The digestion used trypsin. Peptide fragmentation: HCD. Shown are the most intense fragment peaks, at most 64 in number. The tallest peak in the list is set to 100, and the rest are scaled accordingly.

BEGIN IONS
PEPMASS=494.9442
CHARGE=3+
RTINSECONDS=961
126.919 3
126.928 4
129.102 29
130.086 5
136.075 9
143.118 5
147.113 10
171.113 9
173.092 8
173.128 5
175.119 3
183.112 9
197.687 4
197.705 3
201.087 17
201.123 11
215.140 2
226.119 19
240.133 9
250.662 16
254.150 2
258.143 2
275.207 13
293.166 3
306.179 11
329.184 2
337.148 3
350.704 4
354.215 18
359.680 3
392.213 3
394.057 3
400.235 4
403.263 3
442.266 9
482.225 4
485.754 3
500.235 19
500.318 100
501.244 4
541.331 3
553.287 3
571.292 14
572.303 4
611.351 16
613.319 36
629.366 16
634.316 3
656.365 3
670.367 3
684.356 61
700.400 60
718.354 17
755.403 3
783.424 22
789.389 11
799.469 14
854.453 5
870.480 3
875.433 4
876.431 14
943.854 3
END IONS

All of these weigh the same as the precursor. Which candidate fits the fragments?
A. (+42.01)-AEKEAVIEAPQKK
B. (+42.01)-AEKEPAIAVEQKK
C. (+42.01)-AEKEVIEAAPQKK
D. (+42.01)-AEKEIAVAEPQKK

Pick D, (+42.01)-AEKEIAVAEPQKK.

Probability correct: 99%
Peak assignments:
mz,ion
129.102,y1-H2O
130.086,y1-NH3
143.118,internal AV-CO
147.113,y1
171.113,internal AV
173.092,internal AE-CO
201.087,internal AE
226.119,internal PQ
240.133,internal EK-H2O
250.662,y4^2+
258.143,internal EK
275.207,y2
306.179,y5-H2O^2+
350.704,y6^2+
354.215,internal PQK
392.213,b7^2+
400.235,y7^2+
403.263,y3
442.266,internal KEIA
482.225,b4-H2O
500.235,b4
500.318,y4
611.351,y5-H2O
613.319,b5
629.366,y5
656.365,a6
684.356,b6
700.400,y6
783.424,b7
799.469,y7
854.453,b8